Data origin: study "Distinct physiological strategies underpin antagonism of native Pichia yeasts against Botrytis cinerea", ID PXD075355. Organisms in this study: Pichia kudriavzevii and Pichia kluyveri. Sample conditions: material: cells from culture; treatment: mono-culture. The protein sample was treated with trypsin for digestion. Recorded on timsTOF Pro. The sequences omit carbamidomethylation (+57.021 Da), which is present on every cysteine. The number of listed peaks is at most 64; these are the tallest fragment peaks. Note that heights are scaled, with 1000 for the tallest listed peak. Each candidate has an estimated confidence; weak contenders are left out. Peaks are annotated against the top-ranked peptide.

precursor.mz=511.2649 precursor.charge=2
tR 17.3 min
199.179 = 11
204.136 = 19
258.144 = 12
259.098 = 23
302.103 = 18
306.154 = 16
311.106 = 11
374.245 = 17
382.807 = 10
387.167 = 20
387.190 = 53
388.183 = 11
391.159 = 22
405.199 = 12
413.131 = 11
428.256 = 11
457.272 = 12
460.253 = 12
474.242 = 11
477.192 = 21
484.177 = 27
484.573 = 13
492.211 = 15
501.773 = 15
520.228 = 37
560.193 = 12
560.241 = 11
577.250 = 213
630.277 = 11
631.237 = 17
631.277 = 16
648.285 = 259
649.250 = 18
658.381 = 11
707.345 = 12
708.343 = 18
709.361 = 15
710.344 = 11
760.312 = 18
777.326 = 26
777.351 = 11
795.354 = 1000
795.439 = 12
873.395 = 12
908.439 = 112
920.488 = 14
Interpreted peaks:
a2 199.179
y2-H2O 258.144
b3 374.245
y3-H2O 387.190
y3 405.199
y4 520.228
y5 577.250
y6-H2O 630.277
y6 648.285
y7-H2O 777.351
y7 795.354
y8 908.439
Best match: LIFAGDEEK (confidence 99%)
Modifications: none
Chemical formula: C46H72N10O16
Calculated monoisotopic mass: 1020.5128 Da
Backbone bonds with an ion: 6 of 8
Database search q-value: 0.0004
Measured neutral mass: 1020.515 Da